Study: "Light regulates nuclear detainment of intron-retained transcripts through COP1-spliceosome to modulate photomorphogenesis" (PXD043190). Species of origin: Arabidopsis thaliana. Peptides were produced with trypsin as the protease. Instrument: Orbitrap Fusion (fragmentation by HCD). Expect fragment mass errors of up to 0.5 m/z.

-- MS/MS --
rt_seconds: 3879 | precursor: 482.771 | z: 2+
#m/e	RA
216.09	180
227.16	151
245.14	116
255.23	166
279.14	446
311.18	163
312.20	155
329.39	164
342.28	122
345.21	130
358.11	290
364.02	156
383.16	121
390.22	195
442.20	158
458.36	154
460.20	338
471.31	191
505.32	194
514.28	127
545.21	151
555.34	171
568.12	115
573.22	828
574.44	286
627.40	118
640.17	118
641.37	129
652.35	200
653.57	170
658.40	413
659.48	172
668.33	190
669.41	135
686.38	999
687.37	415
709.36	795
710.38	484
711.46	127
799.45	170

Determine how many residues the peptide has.
It has 8 residues.

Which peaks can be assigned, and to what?
b2	216.09
y2	279.14
b3	345.21
b4-18	442.20
b4	460.20
y4	505.32
b5-18	555.34
b5	573.22
b6-18	668.33
b6	686.38
b6 iso1	687.37
b7	799.45

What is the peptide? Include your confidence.
SKEDILLF
Assignment confidence: confident